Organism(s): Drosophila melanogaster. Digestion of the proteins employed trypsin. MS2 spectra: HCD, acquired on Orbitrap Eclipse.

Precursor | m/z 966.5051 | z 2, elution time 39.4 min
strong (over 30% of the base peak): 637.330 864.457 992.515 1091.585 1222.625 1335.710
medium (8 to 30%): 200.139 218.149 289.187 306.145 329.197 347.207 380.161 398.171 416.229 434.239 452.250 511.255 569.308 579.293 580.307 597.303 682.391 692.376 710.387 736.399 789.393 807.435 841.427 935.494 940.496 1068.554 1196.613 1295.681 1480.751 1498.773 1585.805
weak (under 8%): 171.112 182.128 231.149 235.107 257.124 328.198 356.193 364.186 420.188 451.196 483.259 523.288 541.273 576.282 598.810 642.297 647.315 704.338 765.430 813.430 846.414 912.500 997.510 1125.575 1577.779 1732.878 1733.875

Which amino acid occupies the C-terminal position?
Lysine [K].

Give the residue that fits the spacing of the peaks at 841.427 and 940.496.
The two peaks differ by 99.069; this matches valine (V), residue mass 99.068.

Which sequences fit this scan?
KAFSYLMVGAGAVGGAYAAK
ID confidence: 0.99
Competing matches: none

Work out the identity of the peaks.
* 171.112 = internal AV
* 182.128 = b2-H2O
* 200.139 = b2
* 218.149 = y2
* 235.107 = internal FS
* 257.124 = internal GAGA
* 289.187 = y3
* 306.145 = internal AFS
* 329.197 = b3-H2O
* 347.207 = b3
* 364.186 = internal SYL
* 380.161 = internal FSY-H2O
* 398.171 = internal FSY
* 416.229 = b4-H2O
* 434.239 = b4
* 452.250 = y4
* 511.255 = internal FSYL
* 523.288 = y5
* 569.308 = a5
* 579.293 = b5-H2O
* 580.307 = y6
* 597.303 = b5
* 598.810 = b12^2
* 637.330 = y7
* 682.391 = a6
* 692.376 = b6-H2O
* 710.387 = b6
* 736.399 = y8
* 807.435 = y9
* 813.430 = a7
* 841.427 = b7
* 864.457 = y10
* 912.500 = a8
* 935.494 = y11
* 940.496 = b8
* 992.515 = y12
* 997.510 = b9
* 1068.554 = b10
* 1091.585 = y13
* 1125.575 = b11
* 1196.613 = b12
* 1222.625 = y14
* 1295.681 = b13
* 1335.710 = y15
* 1480.751 = b16
* 1498.773 = y16
* 1585.805 = y17
* 1732.878 = y18
* 1733.875 = y18 iso1

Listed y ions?
y2, y3, y4, y5, y6, y7, y8, y9, y10, y11, y12, y13, y14, y15, y16, y17 and y18.

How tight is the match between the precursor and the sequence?
Calculation gives m/z 966.5060, hence an error of -1.0 ppm.

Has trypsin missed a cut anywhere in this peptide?
Yes, 1: after K1.

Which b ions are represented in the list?
b2, b3, b4, b5, b6, b7, b8, b9, b10, b11, b12, b13 and b16.